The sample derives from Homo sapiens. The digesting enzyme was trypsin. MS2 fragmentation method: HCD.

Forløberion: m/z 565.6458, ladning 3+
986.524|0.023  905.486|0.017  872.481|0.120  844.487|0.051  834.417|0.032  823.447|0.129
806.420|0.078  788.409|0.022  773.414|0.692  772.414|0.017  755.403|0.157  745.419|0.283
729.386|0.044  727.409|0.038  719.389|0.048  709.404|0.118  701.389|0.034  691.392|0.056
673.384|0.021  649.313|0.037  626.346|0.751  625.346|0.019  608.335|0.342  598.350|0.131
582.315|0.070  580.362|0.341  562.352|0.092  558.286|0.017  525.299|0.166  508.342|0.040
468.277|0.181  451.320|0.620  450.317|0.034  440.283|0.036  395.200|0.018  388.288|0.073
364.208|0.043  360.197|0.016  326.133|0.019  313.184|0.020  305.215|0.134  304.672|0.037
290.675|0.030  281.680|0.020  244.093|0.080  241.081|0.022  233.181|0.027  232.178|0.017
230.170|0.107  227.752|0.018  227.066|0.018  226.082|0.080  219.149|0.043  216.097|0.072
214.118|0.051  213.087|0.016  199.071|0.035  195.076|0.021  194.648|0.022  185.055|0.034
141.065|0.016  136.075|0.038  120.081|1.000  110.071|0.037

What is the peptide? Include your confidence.
* [TMTpro]-YGTFVNEEK[TMTpro] | 99%

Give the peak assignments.
120.081 F immonium; 626.346 b3; 773.414 b4; 451.320 y1; 608.335 b3-H2O; 580.362 y2; 745.419 a4; 468.277 b1; 525.299 b2; 755.403 b4-H2O; 305.215 whole tag; 598.350 a3; 823.447 y4; 872.481 b5; 709.404 y3; 562.352 y2-H2O; 226.082 int NE-H2O; 244.093 int NE; 806.420 y4-NH3; 216.097 int NE-CO; 691.392 y3-H2O; 214.118 int VN; 844.487 a5; 136.075 Y immonium; 440.283 a1; 986.524 b6; 281.680 y2-H2O++; 905.486 y5-NH3